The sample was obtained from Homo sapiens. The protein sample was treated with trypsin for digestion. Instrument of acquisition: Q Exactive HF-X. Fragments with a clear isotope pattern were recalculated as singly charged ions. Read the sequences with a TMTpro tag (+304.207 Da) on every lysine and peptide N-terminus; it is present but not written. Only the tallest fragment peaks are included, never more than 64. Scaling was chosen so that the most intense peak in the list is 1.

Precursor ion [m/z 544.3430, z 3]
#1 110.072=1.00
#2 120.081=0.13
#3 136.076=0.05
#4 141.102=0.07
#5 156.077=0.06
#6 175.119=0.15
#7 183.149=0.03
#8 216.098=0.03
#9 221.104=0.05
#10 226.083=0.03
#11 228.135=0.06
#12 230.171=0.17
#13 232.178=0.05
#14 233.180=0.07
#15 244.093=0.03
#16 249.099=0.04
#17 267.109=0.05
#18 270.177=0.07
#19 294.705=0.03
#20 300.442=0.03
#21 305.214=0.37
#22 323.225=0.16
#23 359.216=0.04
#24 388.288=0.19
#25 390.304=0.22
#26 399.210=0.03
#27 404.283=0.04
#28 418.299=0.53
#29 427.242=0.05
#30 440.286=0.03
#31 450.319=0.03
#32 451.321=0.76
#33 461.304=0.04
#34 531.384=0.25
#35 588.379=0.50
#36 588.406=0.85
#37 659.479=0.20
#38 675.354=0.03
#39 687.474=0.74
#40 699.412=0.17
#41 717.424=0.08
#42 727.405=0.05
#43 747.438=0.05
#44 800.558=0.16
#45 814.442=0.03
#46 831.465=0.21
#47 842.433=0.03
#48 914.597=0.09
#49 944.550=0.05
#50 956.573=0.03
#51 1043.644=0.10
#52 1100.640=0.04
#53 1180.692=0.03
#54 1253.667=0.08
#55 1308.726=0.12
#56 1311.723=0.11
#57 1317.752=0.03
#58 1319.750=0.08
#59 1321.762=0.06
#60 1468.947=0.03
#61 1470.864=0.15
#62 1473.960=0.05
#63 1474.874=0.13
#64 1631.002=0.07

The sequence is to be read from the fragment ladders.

A neutral mass of 1630.007 Da follows from the precursor at m/z 544.3430 with charge 3+.

y series (read from the C-terminus; start 19.018, water plus a proton):
y1 451.321: +432.303 = K(+304.21)
y2 588.379: +137.058 = H
y3 717.424: +129.045 = E
y4 831.465: +114.041 = N
y5 944.550: +113.085 = L/I
y? 1100.640: +156.090 = possibly R, or G + V
Delta mass, final y ion to intact peptide (MH+): 530.37 = possibly L/I + L/I, after taking off the terminal +304.21

b ions read from the N-terminal end; the starting point is a proton (1.007):
b1 418.299: +417.292 = L/I with the terminal +304.21
b2 531.384: +113.085 = L/I
b3 588.406: +57.022 = G
b4 687.474: +99.068 = V
b5 800.558: +113.084 = L/I
b6 914.597: +114.039 = N
b7 1043.644: +129.047 = E
Mass difference, last b ion to MH+ minus H2O: 569.36 = possibly H + K(+304.21)

The spectrum matches IIGVINEHK, whose calculated mass is 1630.006 Da. These steps cannot tell L from I.

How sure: 0.99
Peak labels: 110.072 imm(H) | 216.098 int(NE-CO) | 226.083 int(NE-H2O) | 228.135 int(IN) | 244.093 int(NE) | 249.099 int(EH-H2O) | 267.109 int(EH) | 305.214 cleaved tag | 359.216 y3++ | 390.304 a1 | 418.299 b1 | 451.321 y1 | 531.384 b2 | 588.379 y2 | 588.406 b3 | 659.479 a4 | 687.474 b4 | 699.412 y3-H2O | 717.424 y3 | 800.558 b5 | 814.442 y4-NH3 | 831.465 y4 | 914.597 b6 | 944.550 y5 | 1043.644 b7 | 1100.640 y7